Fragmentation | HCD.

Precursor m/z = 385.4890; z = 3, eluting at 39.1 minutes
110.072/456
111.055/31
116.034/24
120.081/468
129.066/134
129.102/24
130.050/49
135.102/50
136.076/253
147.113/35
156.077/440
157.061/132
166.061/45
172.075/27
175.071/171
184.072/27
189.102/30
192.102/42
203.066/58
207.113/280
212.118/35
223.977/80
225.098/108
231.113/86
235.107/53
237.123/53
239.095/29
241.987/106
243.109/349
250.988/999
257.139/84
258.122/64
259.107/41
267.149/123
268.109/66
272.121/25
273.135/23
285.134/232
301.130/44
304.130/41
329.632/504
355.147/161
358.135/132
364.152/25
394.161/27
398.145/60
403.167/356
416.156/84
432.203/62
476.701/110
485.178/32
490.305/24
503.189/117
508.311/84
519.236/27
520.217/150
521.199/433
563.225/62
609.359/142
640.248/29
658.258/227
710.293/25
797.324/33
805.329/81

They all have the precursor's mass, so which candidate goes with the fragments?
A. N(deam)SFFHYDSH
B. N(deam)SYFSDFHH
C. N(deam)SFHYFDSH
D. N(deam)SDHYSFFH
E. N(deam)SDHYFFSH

Select A (N(deam)SFFHYDSH). In terms of matched b and y ions, the counts are 12 for A, 4 for B, 9 for C, 4 for D and 5 for E.

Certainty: 99%
What each peak is:
* 110.072 = immonium H
* 120.081 = immonium F
* 136.076 = immonium Y
* 156.077 = y1+
* 175.071 = a2+
* 203.066 = b2+
* 207.113 = int. SF-CO
* 225.098 = y2-H2O+
* 235.107 = int. SF
* 243.109 = y2+
* 257.139 = int. FH-CO
* 273.135 = int. HY-CO
* 285.134 = int. FH
* 301.130 = int. HY
* 329.632 = y5++
* 358.135 = y3+
* 394.161 = y6-H2O++
* 403.167 = y6++
* 416.156 = int. HYD
* 432.203 = int. FFH
* 476.701 = y7++
* 503.189 = y4-H2O+
* 519.236 = int. SFFH
* 520.217 = y8++
* 521.199 = y4+
* 563.225 = int. FHYD
* 640.248 = y5-H2O+
* 658.258 = y5+
* 797.324 = b6+
* 805.329 = y6+